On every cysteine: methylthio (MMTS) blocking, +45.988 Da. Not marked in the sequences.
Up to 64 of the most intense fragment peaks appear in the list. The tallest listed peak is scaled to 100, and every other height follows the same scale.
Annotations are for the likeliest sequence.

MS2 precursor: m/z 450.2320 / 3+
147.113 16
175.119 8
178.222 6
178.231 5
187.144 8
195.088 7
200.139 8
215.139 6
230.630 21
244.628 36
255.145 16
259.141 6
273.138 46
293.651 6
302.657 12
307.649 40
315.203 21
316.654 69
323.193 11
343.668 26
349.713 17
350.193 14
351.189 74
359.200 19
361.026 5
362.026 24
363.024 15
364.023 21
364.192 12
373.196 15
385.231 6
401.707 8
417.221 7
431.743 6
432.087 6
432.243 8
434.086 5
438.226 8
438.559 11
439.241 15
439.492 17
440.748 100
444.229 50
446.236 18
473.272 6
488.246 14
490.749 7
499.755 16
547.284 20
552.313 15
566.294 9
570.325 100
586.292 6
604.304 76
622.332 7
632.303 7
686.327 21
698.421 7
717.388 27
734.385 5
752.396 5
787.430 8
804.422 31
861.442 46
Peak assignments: y1 175.119, y3 359.200, y4 446.236, y5 547.284, y6 604.304, y6^2 302.657, y7 717.388, y8 804.422, y9 861.442, y10^2 499.755, b3 351.189, b4 488.246, b4^2 244.628, b5^2 273.138, b6 632.303, b6^2 316.654, b7^2 373.196, b8^2 401.707, y2-NH3 255.145, y6-H2O 586.292, y6-H2O^2 293.651, y7-H2O^2 350.193, y10-H2O^2 490.749, b6-H2O^2 307.649, b7-H2O^2 364.192, a3 323.193, precursor-H2O^3 444.229, internal GH 195.088
Peptide: RGHHGSLGTSSPR - 99%
Modified residues: none | Chemical formula: C54H89N23O18 | Error: -1.1 ppm | Matched intensity: 55% | Bond coverage: 9 of 12 | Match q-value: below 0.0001 | Taxon: Mus musculus | Neutral mass: 1347.674 Da | Residues the ladder does not order: R1-H3, S11-P12

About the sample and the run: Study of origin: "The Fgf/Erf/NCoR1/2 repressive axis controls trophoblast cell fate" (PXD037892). Sample from Mus musculus. Anti-FLAG M2 co-immunoprecipitation from nuclear extracts of Tbl1x-3xFlag trophoblast stem cells; on-bead trypsin/LysC digestion; nano RSLC coupled to Orbitrap Fusion Lumos or Q Exactive HF. Sample conditions: strain: TSGFP trophoblast stem cell line; material: trophoblast stem cells; genotype: Tbl1x-3xFlag overexpression; treatment: PD0325901; dose: 3 µM; extract: anti-FLAG co-immunoprecipitation of nuclear extract, on-bead digest; method: Orbitrap Fusion Lumos. Proteins were cut into peptides with trypsin. Fragmentation technique: HCD.